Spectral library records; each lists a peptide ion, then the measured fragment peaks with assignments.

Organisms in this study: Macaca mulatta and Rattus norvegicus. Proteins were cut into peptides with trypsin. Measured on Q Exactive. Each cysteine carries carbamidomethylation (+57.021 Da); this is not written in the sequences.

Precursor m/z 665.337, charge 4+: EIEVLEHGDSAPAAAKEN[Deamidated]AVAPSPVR
• 185.09, 58 = PS internal
• 185.13, 280
• 197.13, 249 = PV internal
• 201.09, 45
• 201.12, 52 = EV-CO internal
• 215.14, 451 = a2+
• 225.12, 102 = b2-H2O+
• 229.12, 58 = EV internal
• 240.13, 103 = APA internal
• 243.13, 99 = b2+
• 278.17, 250 = y5++
• 311.17, 65 = APAA internal
• 314.17, 320
• 354.16, 127 = b3-H2O+
• 354.21, 47 = y3-NH3+
• 371.24, 206 = y3+
• 413.23, 46
• 444.21, 56 = AKEN[Deamidated] internal
• 453.23, 89 = b4-H2O+
• 458.27, 169 = y4+
• 506.23, 70
• 515.24, 49
• 544.79, 87
• 555.32, 999 = y5+
• 586.28, 46
• 614.31, 72
• 626.36, 458 = y6+
• 655.86, 47 = y13++
• 685.35, 63
• 691.38, 45 = y14++
• 705.39, 46
• 720.38, 405
• 725.43, 148 = y7+
• 739.90, 187 = y15++
• 754.37, 107
• 755.90, 111
• 756.39, 109
• 784.41, 844
• 796.47, 126 = y8+
• 805.44, 61
• 806.42, 59
• 832.42, 53 = b7-H2O+
• 840.95, 355
• 853.44, 84
• 904.39, 55
• 904.96, 52 = y19++
• 905.47, 293
• 911.49, 163 = y9+
• 924.47, 84
• 940.99, 119
• 1004.47, 65 = b9-H2O+
• 1011.46, 97
• 1040.54, 242 = y10+
• 1073.49, 110
• 1088.57, 105
• 1091.50, 125 = b10-H2O+
• 1132.51, 105
• 1144.53, 126
• 1162.54, 181 = b11-H2O+
• 1168.63, 75 = y11+
• 1180.55, 62 = b11+
• 1401.67, 47 = b14-H2O+
• 1472.71, 57 = b15-H2O+
• 1490.72, 51 = b15+
ID confidence: 0.99